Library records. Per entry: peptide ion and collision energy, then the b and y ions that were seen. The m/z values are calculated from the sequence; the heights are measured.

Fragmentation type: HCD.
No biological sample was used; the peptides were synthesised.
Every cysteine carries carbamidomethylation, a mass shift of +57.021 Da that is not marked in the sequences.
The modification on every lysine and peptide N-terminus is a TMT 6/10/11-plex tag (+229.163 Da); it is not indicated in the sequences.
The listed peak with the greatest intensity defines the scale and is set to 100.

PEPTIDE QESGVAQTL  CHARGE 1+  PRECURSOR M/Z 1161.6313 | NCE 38
• 132.102 [2] <y_1>
• 233.150 [2] <y_2>
• 358.229 [57] <b_1>
• 487.271 [55] <b_2>
• 574.303 [36] <b_3>
• 631.325 [100] <b_4>
• 730.393 [63] <b_5>
• 801.430 [35] <b_6>
• 929.489 [21] <b_7>
• 1030.537 [4] <b_8>

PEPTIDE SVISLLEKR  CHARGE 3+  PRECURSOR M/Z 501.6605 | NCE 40
• 175.119 [62] <y_1>
• 266.692 [100] <y_2++>
• 317.202 [32] <b_1>
• 331.213 [4] <y_3++>
• 387.755 [4] <y_4++>
• 416.271 [62] <b_2>
• 444.297 [11] <y_5++>
• 487.813 [11] <y_6++>
• 529.355 [46] <b_3>
• 532.377 [13] <y_2>
• 544.355 [23] <y_7++>
• 593.890 [16] <y_8++>
• 616.387 [95] <b_4>
• 661.419 [8] <y_3>
• 664.931 [33] <b_8++>
• 729.471 [45] <b_5>
• 774.503 [12] <y_4>
• 842.555 [19] <b_6>
• 887.588 [8] <y_5>
• 971.597 [21] <b_7>
• 974.620 [24] <y_6>
• 1087.704 [13] <y_7>

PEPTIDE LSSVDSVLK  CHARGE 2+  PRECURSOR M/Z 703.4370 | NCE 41
• 343.254 [66] <b_1>
• 376.276 [96] <y_1>
• 430.286 [39] <b_2>
• 489.360 [61] <y_2>
• 517.318 [47] <b_3>
• 616.387 [20] <b_4>
• 675.460 [75] <y_4>
• 731.414 [100] <b_5>
• 790.487 [30] <y_5>
• 818.446 [56] <b_6>
• 917.514 [33] <b_7>
• 976.588 [12] <y_7>
• 1030.598 [19] <b_8>
• 1063.620 [29] <y_8>